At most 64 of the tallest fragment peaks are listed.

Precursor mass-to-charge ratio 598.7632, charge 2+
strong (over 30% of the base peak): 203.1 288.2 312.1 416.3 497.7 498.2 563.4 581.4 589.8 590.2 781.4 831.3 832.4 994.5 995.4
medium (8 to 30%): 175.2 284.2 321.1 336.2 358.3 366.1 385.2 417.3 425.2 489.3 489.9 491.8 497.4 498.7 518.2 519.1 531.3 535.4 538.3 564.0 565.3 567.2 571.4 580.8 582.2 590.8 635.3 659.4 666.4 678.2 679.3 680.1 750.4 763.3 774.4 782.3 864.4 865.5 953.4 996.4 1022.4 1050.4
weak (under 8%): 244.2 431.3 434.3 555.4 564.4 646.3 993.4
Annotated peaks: 497.7 y9^2; 994.5 y9; 589.8 parent-H2O^2; 416.3 y4; 831.3 y8; 995.4 y9 iso1; 832.4 y8 iso1; 781.4 b7; 563.4 y10^2; 203.1 b2; 531.3 y5; 175.2 a2; 366.1 b3; 417.3 y4 iso1; 774.4 y7; 538.3 b5; 782.3 b7 iso1; 659.4 y6; 763.3 b7-H2O; 1050.4 b10; 666.4 b6
Suggested sequence: AMYGDQDPATK
Confidence: high
Modifications: none
Calculated mass: 1195.5179 Da
Error: -5.1 ppm
Bonds covered: 8 of 10
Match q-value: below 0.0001
Organism: Prymnesium parvum
Observed mass: 1195.512 Da

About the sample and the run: The sample was obtained from Prymnesium parvum. Sample details: strain: 12B1; material: lyophilized cell pellet; extract: tryptic peptides (urea/SDS lysate). Protease: trypsin. The instrument in this experiment was Orbitrap Fusion; ions were fragmented by CID. Fragment masses are of low resolution, good to about 0.5 m/z.